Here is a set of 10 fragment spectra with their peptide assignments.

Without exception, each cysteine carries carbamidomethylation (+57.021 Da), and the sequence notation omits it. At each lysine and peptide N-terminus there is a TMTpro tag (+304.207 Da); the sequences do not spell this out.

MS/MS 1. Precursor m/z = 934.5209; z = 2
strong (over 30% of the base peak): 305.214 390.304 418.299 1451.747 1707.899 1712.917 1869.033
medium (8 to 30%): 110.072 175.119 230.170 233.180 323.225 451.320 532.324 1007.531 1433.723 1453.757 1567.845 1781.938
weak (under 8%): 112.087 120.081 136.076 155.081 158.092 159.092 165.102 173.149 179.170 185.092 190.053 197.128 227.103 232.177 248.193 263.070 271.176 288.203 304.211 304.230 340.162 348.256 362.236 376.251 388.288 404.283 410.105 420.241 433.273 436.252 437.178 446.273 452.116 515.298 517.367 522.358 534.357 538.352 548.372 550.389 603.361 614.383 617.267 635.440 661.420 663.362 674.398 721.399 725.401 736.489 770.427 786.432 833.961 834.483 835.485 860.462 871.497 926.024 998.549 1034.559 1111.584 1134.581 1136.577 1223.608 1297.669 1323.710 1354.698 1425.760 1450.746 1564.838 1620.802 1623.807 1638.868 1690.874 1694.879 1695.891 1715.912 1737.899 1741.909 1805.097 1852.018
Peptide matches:
#1 LPGGQNYLQFSALR [0.99]
Modified residues: only the fixed ones; Elemental formula: C79[13C]7H135N21[15N]2O23
Identified fragments:
418.299 b(1)
390.304 a(1)
305.214 whole tag
175.119 y(1)
1433.723 y(13)-NH3
288.203 y(2)
120.081 Imm-F
136.076 Imm-Y
1034.559 b(7)
1450.746 y(13)
1111.584 y(9)
721.399 y(6)
446.273 y(4)
271.176 y(2)-NH3
835.485 y(7) isotope
112.087 Imm-R-NH3
834.483 y(7)
617.267 int(PGGQNY)
158.092 y(1)-NH3
340.162 int(PGGQ)
871.497 b(6)

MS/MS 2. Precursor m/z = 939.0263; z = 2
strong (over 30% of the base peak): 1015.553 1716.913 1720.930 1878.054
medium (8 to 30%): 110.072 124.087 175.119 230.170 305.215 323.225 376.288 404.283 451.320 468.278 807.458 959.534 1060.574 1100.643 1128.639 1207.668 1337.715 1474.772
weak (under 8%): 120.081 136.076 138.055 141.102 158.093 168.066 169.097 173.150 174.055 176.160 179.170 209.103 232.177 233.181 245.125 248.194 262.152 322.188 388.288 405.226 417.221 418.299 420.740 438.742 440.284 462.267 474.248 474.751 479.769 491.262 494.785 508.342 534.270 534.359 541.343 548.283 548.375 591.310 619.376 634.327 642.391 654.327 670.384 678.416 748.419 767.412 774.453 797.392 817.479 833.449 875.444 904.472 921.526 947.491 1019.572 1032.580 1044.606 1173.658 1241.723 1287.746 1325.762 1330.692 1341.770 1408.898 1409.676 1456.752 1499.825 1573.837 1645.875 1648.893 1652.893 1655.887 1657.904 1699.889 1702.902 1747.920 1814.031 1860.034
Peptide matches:
#1 VHEYNILLETVSR [0.99]
Modified residues: only the fixed ones; Elemental formula: C78[13C]7H138N20[15N]2O25
Identified fragments:
404.283 b(1)
305.215 whole tag
1060.574 b(6)
1207.668 y(10)
175.119 y(1)
110.072 Imm-H
376.288 a(1)
462.267 y(4)
1173.658 b(7)
541.343 b(2)
1044.606 y(9)
817.479 y(7)
670.384 b(3)
136.076 Imm-Y
1456.752 y(12)-NH3
833.449 b(4)
947.491 b(5)
262.152 y(2)
1032.580 a(6)
158.093 y(1)-NH3
642.391 a(3)
591.310 y(5)
245.125 y(2)-NH3

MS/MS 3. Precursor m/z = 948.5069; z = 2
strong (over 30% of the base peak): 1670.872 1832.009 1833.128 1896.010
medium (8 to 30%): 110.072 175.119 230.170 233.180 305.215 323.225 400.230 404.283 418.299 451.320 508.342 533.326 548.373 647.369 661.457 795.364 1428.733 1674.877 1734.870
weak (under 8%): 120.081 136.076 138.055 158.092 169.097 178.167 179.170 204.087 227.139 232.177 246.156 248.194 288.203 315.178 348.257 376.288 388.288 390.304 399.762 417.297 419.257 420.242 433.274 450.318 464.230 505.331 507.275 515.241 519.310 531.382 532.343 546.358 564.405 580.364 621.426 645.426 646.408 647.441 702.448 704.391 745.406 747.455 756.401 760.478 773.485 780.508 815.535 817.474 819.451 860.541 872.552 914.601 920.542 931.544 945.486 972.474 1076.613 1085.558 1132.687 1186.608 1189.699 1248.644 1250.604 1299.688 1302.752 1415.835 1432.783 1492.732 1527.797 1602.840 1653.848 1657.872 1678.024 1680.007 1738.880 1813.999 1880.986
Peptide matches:
#1 VELTLSELQDM(ox)AAR [0.90]
Modified residues: oxidation on M11; Elemental formula: C74[13C]7H139N19[15N]2O28S
Identified fragments:
1896.010 parent
305.215 whole tag
404.283 b(1)
1428.733 y(13)-CH4SO
400.230 y(4)-CH4SO
175.119 y(1)
533.326 b(2)
376.288 a(1)
646.408 b(3)
1186.608 y(11)-CH4SO
747.455 b(4)
1076.613 b(7)
1432.783 b(10)
464.230 y(4)
1299.688 y(12)-CH4SO
972.474 y(9)-CH4SO
756.401 y(7)-CH4SO
1085.558 y(10)-CH4SO
1189.699 b(8)
860.541 b(5)
1492.732 y(13)
246.156 y(2)
158.092 y(1)-NH3
505.331 a(2)
1250.604 y(11)

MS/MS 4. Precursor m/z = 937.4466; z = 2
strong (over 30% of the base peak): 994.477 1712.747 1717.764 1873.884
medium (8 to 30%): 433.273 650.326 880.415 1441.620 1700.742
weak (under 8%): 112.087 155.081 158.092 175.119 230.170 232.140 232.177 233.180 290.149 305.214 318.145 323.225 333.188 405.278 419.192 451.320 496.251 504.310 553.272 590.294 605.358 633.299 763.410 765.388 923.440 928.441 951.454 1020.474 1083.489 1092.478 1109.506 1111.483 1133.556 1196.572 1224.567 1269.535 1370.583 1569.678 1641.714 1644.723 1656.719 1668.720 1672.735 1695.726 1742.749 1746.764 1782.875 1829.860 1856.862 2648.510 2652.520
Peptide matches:
#1 QATCDACLPGYTGR [0.99]
Modified residues: only the fixed ones; Elemental formula: C71[13C]7H125N21[15N]2O26S2
Identified fragments:
1873.884 parent
994.477 y(9)
650.326 y(6)
433.273 b(1)
880.415 b(5)
1441.620 y(13)
1111.483 b(7)
1224.567 b(8)
504.310 b(2)
1370.583 y(12)
633.299 y(6)-NH3
1269.535 y(11)
951.454 b(6)
305.214 whole tag
175.119 y(1)
605.358 b(3)
405.278 a(1)
763.410 y(7)
923.440 y(8)
1109.506 y(10)
928.441 parent-H2O 2+
333.188 y(3)
1083.489 a(7)
232.140 y(2)
765.388 b(4)
318.145 int(PGY)
1196.572 a(8)
553.272 y(5)
419.192 int(PGYT)
496.251 y(4)
112.087 Imm-R-NH3
158.092 y(1)-NH3
1092.478 y(10)-NH3

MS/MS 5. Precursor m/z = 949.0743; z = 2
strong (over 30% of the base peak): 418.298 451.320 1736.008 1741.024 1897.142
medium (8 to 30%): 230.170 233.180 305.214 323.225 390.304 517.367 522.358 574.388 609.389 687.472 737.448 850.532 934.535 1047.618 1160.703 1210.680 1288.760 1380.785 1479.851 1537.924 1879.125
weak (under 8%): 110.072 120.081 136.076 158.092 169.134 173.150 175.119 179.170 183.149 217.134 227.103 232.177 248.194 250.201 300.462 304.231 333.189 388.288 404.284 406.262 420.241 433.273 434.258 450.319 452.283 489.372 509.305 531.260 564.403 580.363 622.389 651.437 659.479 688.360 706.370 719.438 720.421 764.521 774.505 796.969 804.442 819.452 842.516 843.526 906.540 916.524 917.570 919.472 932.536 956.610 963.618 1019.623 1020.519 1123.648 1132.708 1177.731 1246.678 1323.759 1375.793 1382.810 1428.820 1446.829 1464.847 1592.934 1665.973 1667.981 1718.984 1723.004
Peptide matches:
#1 IVGLSCLIQSAK [0.99]
Modified residues: only the fixed ones; Elemental formula: C72[13C]14H151N17[15N]4O23S
Identified fragments:
1897.142 parent
418.298 b(1)
451.320 y(1)
609.389 y(3)
305.214 whole tag
517.367 b(2)
1160.703 b(8)
737.448 y(4)
1047.618 b(7)
1380.785 y(10)
390.304 a(1)
687.472 b(4)
1479.851 y(11)
522.358 y(2)
1210.680 y(8)
850.532 y(5)
574.388 b(3)
1288.760 b(9)
934.535 b(6)
774.505 b(5)
1123.648 y(7)
720.421 y(4)-NH3
1375.793 b(10)
1428.820 b(11)-H2O
659.479 a(4)
963.618 y(6)
1323.759 y(9)
719.438 y(4)-H2O
1019.623 a(7)
906.540 a(6)
1446.829 b(11)
489.372 a(2)
1132.708 a(8)
916.524 b(6)-H2O

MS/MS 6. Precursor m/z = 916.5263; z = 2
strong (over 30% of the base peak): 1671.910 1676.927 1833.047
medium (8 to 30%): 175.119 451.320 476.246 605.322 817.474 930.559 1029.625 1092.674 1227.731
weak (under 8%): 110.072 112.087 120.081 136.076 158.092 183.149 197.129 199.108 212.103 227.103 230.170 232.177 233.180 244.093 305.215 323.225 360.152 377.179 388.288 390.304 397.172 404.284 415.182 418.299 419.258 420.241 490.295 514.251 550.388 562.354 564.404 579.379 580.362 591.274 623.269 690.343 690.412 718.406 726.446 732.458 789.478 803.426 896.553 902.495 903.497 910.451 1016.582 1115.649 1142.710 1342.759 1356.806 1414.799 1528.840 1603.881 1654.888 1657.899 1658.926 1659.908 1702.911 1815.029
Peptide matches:
#1 NADLVLVLVDVSDR [0.99]
Modified residues: only the fixed ones; Elemental formula: C74[13C]7H139N19[15N]2O26
Identified fragments:
476.246 y(4)
175.119 y(1)
1227.731 y(11)
817.474 b(5)
930.559 b(6)
605.322 b(3)
1029.625 b(7)
718.406 b(4)
305.215 whole tag
419.258 b(1)
803.426 y(7)
1142.710 b(8)
1342.759 y(12)
591.274 y(5)
1356.806 b(10)
490.295 b(2)
690.343 y(6)
158.092 y(1)-NH3
903.497 y(8) isotope
902.495 y(8)
690.412 a(4)
112.087 Imm-R-NH3
360.152 y(3)-NH3
377.179 y(3)
789.478 a(5)

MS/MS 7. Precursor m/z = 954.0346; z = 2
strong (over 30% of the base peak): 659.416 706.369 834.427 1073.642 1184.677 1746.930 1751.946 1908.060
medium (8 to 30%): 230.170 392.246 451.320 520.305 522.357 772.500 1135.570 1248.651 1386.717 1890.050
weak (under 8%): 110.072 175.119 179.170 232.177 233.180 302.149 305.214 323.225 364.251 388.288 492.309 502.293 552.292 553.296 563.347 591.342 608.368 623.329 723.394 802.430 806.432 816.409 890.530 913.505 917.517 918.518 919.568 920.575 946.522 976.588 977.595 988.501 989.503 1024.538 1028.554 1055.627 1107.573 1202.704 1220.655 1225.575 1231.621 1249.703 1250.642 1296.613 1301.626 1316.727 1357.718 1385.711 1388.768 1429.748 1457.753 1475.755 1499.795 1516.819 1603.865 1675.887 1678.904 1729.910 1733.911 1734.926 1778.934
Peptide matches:
#1 SQADQPGFIHAK [0.99]
Modified residues: only the fixed ones; Elemental formula: C73[13C]14H137N19[15N]4O24
Identified fragments:
706.369 b(4)
1073.642 y(7)
834.427 b(5)
659.416 y(3)
1184.677 y(8)-NH3
522.357 y(2)
451.320 y(1)
1135.570 b(8)
1248.651 b(9)
772.500 y(4)
520.305 b(2)
392.246 b(1)
591.342 b(3)
305.214 whole tag
806.432 a(5)
1107.573 a(8)
1316.727 y(9)
110.072 Imm-H
1385.711 b(10)
502.293 b(2)-H2O
977.595 y(6) isotope
623.329 int(PGFIHA)
988.501 b(7)
976.588 y(6)
563.347 a(3)
1357.718 a(10)
1220.655 a(9)
364.251 a(1)
1231.621 b(9)-NH3
302.149 int(PGF)
816.409 b(5)-H2O
492.309 a(2)
919.568 y(5)
552.292 int(PGFIH)

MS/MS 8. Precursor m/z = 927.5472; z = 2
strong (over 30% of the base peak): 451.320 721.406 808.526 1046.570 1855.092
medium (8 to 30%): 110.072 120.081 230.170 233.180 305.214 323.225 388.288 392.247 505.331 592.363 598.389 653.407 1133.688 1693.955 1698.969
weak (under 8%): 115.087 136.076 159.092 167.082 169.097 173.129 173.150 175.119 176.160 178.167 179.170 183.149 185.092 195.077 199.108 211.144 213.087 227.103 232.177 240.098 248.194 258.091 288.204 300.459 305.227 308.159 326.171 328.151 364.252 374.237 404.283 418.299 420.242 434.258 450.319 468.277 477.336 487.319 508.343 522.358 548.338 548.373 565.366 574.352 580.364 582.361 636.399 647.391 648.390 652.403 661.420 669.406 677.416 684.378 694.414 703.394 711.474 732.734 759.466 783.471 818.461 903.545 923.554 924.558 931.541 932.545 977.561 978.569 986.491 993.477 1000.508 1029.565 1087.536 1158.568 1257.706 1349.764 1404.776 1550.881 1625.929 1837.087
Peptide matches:
#1 SISEPIDPLFK [0.99]
Modified residues: only the fixed ones; Elemental formula: C74[13C]14H142N14[15N]4O24
Identified fragments:
808.526 y(4)
1046.570 b(7)
451.320 y(1)
721.406 b(4)
1133.688 y(7)
598.389 y(2)
392.247 b(1)
305.214 whole tag
505.331 b(2)
592.363 b(3)
120.081 Imm-F
326.171 int(PID)
703.394 b(4)-H2O
477.336 a(2)
1349.764 y(9)
818.461 b(5)
711.474 y(3)
923.554 y(5)
931.541 b(6)
487.319 b(2)-H2O
227.103 int(EP)
183.149 int(PI-CO)
903.545 a(6)
211.144 int(PI)
199.108 int(EP-CO)
364.252 a(1)
574.352 b(3)-H2O
213.087 int(DP)
185.092 int(DP-CO)

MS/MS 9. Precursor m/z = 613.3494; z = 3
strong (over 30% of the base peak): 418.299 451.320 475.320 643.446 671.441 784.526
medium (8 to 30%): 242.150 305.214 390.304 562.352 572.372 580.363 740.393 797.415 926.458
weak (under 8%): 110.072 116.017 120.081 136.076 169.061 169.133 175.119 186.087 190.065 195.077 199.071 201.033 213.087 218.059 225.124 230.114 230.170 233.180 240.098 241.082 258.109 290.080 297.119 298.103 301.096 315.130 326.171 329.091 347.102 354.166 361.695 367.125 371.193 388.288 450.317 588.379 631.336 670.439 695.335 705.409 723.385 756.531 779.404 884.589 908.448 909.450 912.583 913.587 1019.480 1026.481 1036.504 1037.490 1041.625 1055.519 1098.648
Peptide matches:
#1 IGPVLQEGCEK [0.99]
Modified residues: only the fixed ones; Elemental formula: C68[13C]14H138N16[15N]4O24S
Identified fragments:
671.441 b(4)
475.320 b(2)
451.320 y(1)
643.446 a(4)
784.526 b(5)
418.299 b(1)
580.363 y(2)
797.415 y(4)
740.393 y(3)
572.372 b(3)
926.458 y(5)
305.214 whole tag
562.352 y(2)-H2O
242.150 int(LQ)
390.304 a(1)
258.109 int(QE)
756.531 a(5)
1037.490 y(6)-NH3
329.091 int(EGC-H2O)
1041.625 b(7)
1036.504 y(6)-H2O
315.130 int(QEG)
912.583 b(6)
218.059 int(GC)
297.119 int(QEG-H2O)
240.098 int(QE-H2O)
230.114 int(QE-CO)
290.080 int(CE)
347.102 int(EGC)
779.404 y(4)-H2O
908.448 y(5)-H2O
1098.648 b(8)
371.193 int(LQE)
190.065 int(GC-CO)
884.589 a(6)
361.695 y(3)-H2O 2+

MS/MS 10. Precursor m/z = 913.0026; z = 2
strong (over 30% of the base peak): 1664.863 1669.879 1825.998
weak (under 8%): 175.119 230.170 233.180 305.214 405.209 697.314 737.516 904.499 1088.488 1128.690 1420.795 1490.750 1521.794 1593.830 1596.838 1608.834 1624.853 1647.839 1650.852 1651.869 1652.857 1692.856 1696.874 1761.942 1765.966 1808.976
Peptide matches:
#1 KVYEYETER [0.90]
Modified residues: only the fixed ones; Elemental formula: C70[13C]14H131N15[15N]4O25
Identified fragments:
175.119 y(1)
697.314 y(5)
405.209 y(3)
1088.488 y(8)
1420.795 b(6)
1128.690 b(4)
737.516 b(1)
305.214 whole tag

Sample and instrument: Sample origin: Python bivittatus. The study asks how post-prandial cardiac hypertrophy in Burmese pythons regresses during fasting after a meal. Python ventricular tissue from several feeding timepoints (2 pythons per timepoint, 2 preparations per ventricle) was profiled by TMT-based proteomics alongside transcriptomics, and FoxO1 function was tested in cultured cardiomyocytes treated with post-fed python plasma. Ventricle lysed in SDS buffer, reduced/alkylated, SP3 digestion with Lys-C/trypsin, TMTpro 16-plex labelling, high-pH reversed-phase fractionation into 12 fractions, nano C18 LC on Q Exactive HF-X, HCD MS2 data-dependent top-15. Digestion was done with trypsin. Spectra from Q Exactive HF-X. Multiply charged fragments may be listed at their singly charged m/z, since the data were charge-deconvoluted.